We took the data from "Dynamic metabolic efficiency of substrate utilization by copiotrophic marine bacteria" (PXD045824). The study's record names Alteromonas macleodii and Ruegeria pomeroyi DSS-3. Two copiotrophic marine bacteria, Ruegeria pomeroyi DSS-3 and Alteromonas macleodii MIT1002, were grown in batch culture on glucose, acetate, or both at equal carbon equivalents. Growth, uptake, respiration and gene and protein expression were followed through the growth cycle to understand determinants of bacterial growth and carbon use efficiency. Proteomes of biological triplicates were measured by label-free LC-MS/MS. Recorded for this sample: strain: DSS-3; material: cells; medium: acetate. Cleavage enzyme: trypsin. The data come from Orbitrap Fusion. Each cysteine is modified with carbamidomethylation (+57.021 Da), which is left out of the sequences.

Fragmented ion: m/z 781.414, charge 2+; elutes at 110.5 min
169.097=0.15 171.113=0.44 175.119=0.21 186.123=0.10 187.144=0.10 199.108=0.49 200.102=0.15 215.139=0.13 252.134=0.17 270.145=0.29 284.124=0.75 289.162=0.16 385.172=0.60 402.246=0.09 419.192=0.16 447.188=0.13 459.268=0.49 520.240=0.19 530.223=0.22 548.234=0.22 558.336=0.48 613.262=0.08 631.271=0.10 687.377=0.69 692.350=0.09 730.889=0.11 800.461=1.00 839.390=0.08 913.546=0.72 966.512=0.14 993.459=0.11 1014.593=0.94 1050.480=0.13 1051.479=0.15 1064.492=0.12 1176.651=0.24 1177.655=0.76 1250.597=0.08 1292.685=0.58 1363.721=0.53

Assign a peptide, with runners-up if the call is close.
TPADYTLLEVGLGGR (prob. 0.99)

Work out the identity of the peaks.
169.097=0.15 [internal PA] 171.113=0.44 [a2] 175.119=0.21 [y1] 186.123=0.10 [unassigned] 187.144=0.10 [internal TL-CO] 199.108=0.49 [b2] 200.102=0.15 [unassigned] 215.139=0.13 [internal TL] 252.134=0.17 [b3-H2O] 270.145=0.29 [b3] 284.124=0.75 [internal PAD] 289.162=0.16 [y3] 385.172=0.60 [b4] 402.246=0.09 [y4] 419.192=0.16 [unassigned] 447.188=0.13 [internal PADY] 459.268=0.49 [y5] 520.240=0.19 [a5] 530.223=0.22 [b5-H2O] 548.234=0.22 [b5] 558.336=0.48 [y6] 613.262=0.08 [unassigned] 631.271=0.10 [b6-H2O] 687.377=0.69 [y7] 692.350=0.09 [unassigned] 730.889=0.11 [y14²⁺] 800.461=1.00 [y8] 839.390=0.08 [unassigned] 913.546=0.72 [y9] 966.512=0.14 [unassigned] 993.459=0.11 [unassigned] 1014.593=0.94 [y10] 1050.480=0.13 [unassigned] 1051.479=0.15 [unassigned] 1064.492=0.12 [unassigned] 1176.651=0.24 [unassigned] 1177.655=0.76 [y11] 1250.597=0.08 [unassigned] 1292.685=0.58 [y12] 1363.721=0.53 [y13]

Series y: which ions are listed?
y1, y3, y4, y5, y6, y7, y8, y9, y10, y11, y12, y13 and y14.

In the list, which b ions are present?
b2, b3, b4 and b5.

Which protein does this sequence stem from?
Dihydrofolate synthase/folylpolyglutamate synthase (folC, Q5LLV3, Ruegeria pomeroyi), residues 132 to 146.

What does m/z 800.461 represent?
The signal at m/z 800.461 corresponds to y8, namely the last 8 residues (LEVGLGGR), charge 1+.